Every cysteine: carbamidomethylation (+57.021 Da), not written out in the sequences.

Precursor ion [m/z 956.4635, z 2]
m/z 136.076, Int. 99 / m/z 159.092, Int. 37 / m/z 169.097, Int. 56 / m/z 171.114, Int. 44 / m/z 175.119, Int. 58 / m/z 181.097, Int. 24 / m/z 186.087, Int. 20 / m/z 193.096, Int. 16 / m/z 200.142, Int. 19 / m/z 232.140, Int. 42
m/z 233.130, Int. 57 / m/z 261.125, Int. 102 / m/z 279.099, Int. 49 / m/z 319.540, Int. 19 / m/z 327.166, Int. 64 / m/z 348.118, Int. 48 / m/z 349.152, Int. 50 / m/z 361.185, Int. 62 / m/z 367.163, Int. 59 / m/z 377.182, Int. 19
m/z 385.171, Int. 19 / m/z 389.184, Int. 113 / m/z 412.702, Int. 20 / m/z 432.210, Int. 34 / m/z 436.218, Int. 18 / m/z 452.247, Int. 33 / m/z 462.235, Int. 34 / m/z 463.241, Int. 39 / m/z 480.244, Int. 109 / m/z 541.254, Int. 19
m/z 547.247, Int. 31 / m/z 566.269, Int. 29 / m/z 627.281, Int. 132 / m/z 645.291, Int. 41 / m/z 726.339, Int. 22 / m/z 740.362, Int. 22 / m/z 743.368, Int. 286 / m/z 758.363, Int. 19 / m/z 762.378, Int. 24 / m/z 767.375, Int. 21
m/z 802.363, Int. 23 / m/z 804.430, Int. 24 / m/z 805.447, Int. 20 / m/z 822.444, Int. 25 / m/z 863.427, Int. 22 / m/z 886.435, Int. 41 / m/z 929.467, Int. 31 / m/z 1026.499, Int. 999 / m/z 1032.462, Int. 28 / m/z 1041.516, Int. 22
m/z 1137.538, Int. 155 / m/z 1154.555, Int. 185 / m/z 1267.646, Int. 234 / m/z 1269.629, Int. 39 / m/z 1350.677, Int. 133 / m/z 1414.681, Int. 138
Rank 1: EGPTLM[+15.9949]LQPWPVADEGR, high
Modified residues: oxidation on M6 | Elemental formula: C84H130N22O27S | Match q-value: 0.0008 | Protein match: Valine--tRNA ligase (valS, Q9HXH0) | Measured neutral mass: 1910.912 Da | Order not shown by the fragments: E1-G2, P3-T4, P9-W10, P11-V12, A13-D14
Ion assignments:
immonium W: 159.092
int(VA): 171.114
y1: 175.119
y2: 232.140
int(LM[+15.9949]-CO): 233.130
int(LM[+15.9949]): 261.125
y3: 361.185
b4-H2O: 367.163
b4: 385.171
int(M[+15.9949]LQ): 389.184
b5-H2O: 480.244
y5: 547.247
b6-H2O: 627.281
b6: 645.291
y7-NH3: 726.339
b7-H2O: 740.362
y7: 743.368
b7: 758.363
y15++: 863.427
b8: 886.435
y9: 1026.499
y10-NH3: 1137.538
y10: 1154.555
y11: 1267.646
y12-CH4SO: 1350.677
y12: 1414.681

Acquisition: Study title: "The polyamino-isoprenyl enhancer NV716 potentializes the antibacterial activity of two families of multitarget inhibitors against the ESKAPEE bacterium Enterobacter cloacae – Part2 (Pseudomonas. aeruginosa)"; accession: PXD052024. The biological source of the sample is Pseudomonas aeruginosa BWHPSA046. Experimental condition: strain: PAO1; material: total cell lysate; extract: streptavidin enrichment of desthiobiotin-clicked proteins. Proteolysis was carried out with trypsin. Data acquired on Q Exactive Plus. Multiply charged fragments may be listed at their singly charged m/z, since the data were charge-deconvoluted.